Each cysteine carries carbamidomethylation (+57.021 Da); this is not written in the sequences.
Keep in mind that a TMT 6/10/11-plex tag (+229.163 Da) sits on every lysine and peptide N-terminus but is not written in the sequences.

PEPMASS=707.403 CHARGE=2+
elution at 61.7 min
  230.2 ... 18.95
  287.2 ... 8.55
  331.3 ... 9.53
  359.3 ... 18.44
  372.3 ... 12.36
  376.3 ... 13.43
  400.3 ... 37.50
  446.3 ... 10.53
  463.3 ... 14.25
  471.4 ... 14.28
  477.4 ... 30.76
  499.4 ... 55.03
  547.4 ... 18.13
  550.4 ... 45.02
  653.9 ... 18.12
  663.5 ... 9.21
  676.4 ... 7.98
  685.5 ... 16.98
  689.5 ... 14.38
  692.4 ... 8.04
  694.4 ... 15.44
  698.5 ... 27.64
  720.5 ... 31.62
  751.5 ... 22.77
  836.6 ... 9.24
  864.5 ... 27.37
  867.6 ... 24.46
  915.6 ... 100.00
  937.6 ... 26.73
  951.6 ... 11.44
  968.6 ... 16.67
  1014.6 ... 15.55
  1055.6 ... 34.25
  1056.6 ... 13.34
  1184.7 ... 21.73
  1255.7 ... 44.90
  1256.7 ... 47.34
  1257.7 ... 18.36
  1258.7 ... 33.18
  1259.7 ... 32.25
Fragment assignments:
| m/z | ion |
|---|---|
| 376.3 | y1 |
| 463.3 | y2 |
| 550.4 | y3 |
| 663.5 | y4 |
| 720.5 | y5 |
| 867.6 | y6 |
| 968.6 | y7 |
| 1055.6 | y8 |
| 359.3 | b1 |
| 446.3 | b2 |
| 547.4 | b3 |
| 694.4 | b4 |
| 751.5 | b5 |
| 864.5 | b6 |
| 951.6 | b7 |
| 676.4 | b4-H2O |
| 331.3 | a1 |
| 836.6 | a6 |
| 698.5 | precursor-H2O(2+) |
| 1056.6 | y8+i |
Possible sequences:
1. ESTFGISSK, probability 99%
Mods: only the fixed ones
Chemical formula: C57[13C]8H106N12[15N]2O20
Calculated monoisotopic mass: 1412.7917 Da
Explained intensity: 40%
Backbone bonds with an ion: 8 of 8
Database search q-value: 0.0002
Source protein: Protein PRR14L (PRR14L, Q5THK1)
Species: Homo sapiens

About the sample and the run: The origin of the sample is Homo sapiens. Conditions of this sample: run type: fraction series; strain: Jurkat; material: cells; health: T-cell acute lymphoblastic leukemia cell line; time: 4 hours; tmt channels: vehicle (DMSO) x3, ALV1 1 µM, ALV2 1 µM; fraction: 24. The digest was prepared with trypsin. Spectra were acquired by CID fragmentation; the instrument was Orbitrap Fusion Lumos. Fragment masses are of low resolution, good to about 0.5 m/z.